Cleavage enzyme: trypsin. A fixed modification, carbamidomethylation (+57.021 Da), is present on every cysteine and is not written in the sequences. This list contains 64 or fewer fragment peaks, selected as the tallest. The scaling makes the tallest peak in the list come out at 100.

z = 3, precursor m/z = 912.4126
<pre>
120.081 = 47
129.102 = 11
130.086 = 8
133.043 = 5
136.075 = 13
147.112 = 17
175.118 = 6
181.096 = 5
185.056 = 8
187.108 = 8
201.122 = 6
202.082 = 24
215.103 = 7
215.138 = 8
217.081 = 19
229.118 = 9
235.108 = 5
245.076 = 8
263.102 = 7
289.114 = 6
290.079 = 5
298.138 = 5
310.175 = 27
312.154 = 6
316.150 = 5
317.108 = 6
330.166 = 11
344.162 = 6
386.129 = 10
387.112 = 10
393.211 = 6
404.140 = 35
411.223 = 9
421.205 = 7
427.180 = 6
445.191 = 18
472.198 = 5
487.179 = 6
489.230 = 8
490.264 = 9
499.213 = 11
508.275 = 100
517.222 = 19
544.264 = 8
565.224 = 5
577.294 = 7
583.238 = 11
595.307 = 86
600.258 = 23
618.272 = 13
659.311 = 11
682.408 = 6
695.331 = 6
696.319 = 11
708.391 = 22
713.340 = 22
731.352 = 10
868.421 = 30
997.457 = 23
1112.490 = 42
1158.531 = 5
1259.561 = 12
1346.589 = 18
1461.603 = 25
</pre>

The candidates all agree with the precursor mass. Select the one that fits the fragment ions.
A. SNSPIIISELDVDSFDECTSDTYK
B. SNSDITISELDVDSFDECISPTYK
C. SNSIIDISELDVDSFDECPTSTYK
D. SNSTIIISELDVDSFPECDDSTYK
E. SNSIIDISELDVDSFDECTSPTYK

It's B: SNSDITISELDVDSFDECISPTYK. Match counts for b and y ions: 5 for A, 17 for B, 5 for C, 5 for D and 7 for E.

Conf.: 99%
Peak identities:
Imm-F: 120.081
y1-H2O: 129.102
y1-NH3: 130.086
Imm-C(cam): 133.043
Imm-Y: 136.075
y1: 147.112
b2-NH3: 185.056
int. DV-CO: 187.108
int. IS: 201.122
b2: 202.082
int. DV: 215.103
int. IT: 215.138
int. SE: 217.081
int. DI: 229.118
int. SF: 235.108
int. DE: 245.076
int. FD: 263.102
b3: 289.114
int. EC: 290.079
int. SDI-H2O: 298.138
y2: 310.175
int. DIT-H2O: 312.154
int. SDI: 316.150
int. NSD: 317.108
int. DIT: 330.166
b4-H2O: 386.129
b4-NH3: 387.112
y3-H2O: 393.211
b4: 404.140
y3: 411.223
int. SELD: 445.191
a5: 489.230
y4-H2O: 490.264
b5-H2O: 499.213
y4: 508.275
b5: 517.222
y5-H2O: 577.294
y5: 595.307
b6-H2O: 600.258
b6: 618.272
y6: 708.391
b7-H2O: 713.340
b7: 731.352
y7: 868.421
y8: 997.457
y9: 1112.490
y10: 1259.561
y11: 1346.589